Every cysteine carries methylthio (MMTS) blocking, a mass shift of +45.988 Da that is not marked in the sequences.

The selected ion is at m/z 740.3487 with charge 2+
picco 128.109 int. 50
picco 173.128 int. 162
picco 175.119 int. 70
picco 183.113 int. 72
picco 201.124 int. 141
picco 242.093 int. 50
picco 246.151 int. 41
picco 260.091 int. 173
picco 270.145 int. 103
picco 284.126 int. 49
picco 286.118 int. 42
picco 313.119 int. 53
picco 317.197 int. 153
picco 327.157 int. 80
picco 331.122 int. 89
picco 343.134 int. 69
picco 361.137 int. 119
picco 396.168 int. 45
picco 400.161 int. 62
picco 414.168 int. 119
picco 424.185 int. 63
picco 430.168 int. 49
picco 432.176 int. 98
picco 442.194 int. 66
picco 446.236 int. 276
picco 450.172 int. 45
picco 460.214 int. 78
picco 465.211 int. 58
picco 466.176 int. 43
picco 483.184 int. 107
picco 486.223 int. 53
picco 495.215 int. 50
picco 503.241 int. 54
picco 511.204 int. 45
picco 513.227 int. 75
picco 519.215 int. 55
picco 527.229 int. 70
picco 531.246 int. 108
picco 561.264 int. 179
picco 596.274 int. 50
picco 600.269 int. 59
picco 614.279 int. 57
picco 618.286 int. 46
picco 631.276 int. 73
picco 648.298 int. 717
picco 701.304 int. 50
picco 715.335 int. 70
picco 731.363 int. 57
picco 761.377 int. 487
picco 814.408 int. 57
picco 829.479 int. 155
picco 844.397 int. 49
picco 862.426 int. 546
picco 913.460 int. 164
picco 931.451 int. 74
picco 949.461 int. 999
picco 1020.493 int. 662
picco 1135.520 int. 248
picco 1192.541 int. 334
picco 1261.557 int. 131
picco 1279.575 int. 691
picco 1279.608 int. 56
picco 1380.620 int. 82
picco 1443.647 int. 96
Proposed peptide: VTSGDASTISDEAAR
Conf.: 0.99
Not ruled out: nothing close
Molecular formula: C58H98N18O27
Monoisotopic mass: 1478.6849 Da
Precursor error: -1.4 ppm
Neutral mass: 1478.683 Da
Annotation: y(1) +R (175.119); y(3) +AA (317.197); y(4) +E (446.236); y(5) +D (561.264); y(6) +S (648.298); y(7) +I (761.377); y(8) +T (862.426); y(9) +S (949.461); y(10) +A (1020.493); y(11) +D (1135.520); y(12) +G (1192.541); y(13) +S (1279.575); y(14) +T (1380.620); b(2) +VT (201.124); b(6) (531.246); y(6)-NH3 (631.276); y(9)-H2O (931.451); y(13)-H2O (1261.557); b(2)-H2O (183.113); b(3)-H2O (270.145); b(5)-H2O (442.194); b(6)-H2O (513.227); b(7)-H2O (600.269); b(8)-H2O (701.304); b(9)-H2O (814.408); a(2) (173.128); int TSGD (361.137)

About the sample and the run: The protein sample was treated with trypsin for digestion. Spectra were acquired on TripleTOF 5600.